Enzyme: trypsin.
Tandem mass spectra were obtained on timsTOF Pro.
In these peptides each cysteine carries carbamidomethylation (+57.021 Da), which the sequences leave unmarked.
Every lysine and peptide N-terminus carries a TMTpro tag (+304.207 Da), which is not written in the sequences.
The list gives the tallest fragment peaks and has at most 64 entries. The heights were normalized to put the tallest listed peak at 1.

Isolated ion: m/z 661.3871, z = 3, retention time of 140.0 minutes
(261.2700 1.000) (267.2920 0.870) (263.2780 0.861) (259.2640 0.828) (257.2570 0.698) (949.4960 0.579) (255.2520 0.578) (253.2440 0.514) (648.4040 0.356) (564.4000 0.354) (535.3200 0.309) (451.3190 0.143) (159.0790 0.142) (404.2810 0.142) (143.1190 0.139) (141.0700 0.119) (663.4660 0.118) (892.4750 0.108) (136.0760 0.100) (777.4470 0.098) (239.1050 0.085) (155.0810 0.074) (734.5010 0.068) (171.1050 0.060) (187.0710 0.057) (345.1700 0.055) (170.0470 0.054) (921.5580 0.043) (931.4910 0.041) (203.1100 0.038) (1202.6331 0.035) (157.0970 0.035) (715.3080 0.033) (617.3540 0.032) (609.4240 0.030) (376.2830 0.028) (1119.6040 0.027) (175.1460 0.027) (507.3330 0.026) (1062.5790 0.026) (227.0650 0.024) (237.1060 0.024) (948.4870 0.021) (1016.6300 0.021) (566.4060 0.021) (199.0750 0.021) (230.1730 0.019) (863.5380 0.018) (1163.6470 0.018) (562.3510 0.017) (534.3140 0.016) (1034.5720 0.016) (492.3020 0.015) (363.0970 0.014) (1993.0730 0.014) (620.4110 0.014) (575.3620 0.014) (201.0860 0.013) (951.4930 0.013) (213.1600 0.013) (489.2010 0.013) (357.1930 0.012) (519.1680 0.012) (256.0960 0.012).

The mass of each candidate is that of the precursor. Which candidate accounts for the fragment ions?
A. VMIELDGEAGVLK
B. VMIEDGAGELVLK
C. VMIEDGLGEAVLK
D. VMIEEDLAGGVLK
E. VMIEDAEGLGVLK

C, VMIEDGLGEAVLK. Matched b and y fragment ions: 8 for A, 9 for B, 13 for C, 7 for D and 8 for E.

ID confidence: 0.99
Marked peaks: b6 949.4960, b3 648.4040, y2 564.4000, b2 535.3200, y1 451.3190, b1 404.2810, y3 663.4660, b5 892.4750, b4 777.4470, y4 734.5010, b6-H2O 931.4910, a1 376.2830, b8 1119.6040, a2 507.3330, b7 1062.5790, y7-NH3 1016.6300, y5 863.5380, a3 620.4110, internal MIED 489.2010